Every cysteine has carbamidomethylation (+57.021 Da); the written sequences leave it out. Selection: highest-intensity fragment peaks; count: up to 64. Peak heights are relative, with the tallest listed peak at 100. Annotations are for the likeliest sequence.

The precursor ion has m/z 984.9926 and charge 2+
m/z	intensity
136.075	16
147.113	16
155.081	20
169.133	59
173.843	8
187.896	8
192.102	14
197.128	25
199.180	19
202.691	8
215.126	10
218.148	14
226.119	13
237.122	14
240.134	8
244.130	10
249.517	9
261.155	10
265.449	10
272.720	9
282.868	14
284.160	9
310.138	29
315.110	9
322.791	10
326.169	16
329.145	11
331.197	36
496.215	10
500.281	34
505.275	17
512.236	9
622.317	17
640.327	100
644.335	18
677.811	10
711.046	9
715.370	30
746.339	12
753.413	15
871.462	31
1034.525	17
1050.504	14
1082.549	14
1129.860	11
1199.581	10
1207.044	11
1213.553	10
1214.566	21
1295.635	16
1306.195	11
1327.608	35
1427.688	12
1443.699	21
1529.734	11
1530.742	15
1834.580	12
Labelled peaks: y1 (147.113) | y2 (261.155) | y5 (500.281) | y7 (644.335) | y8 (715.370) | y10 (871.462) | y11 (1034.525) | y13 (1295.635) | y15 (1529.734) | b3 (244.130) | b2-H2O (155.081) | b3-H2O (226.119) | int. PAA (240.134) | int. PVS (284.160) | int. SFNF (496.215) | imm(Y) (136.075) | y15 iso1 (1530.742)
Plausible peptides:
1. ATAPVSFNFYGVAGSPAANK (prob. 0.99)
Monoisotopic mass: 1967.9741 Da | Error: -1.8 ppm | Intensity explained: 29% | From protein: BRO1 domain-containing protein BROX (BROX, A0A671XG44) | Location: 12-31 | Neutral mass: 1967.971 Da

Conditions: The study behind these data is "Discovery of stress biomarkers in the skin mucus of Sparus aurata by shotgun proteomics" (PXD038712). The sample derives from Sparus aurata. Skin mucus diluted, solubilised with DTT/EDTA buffer, cleaned up with a 2D clean-up kit, SP3 preparation, trypsin/LysC digestion; nanoLC C18 (50 cm) on Q Exactive, positive DDA top-10 HCD. The sample: material: skin mucus; treatment: hypoxia. Protease for the digest: trypsin. The measurements were made on Q Exactive.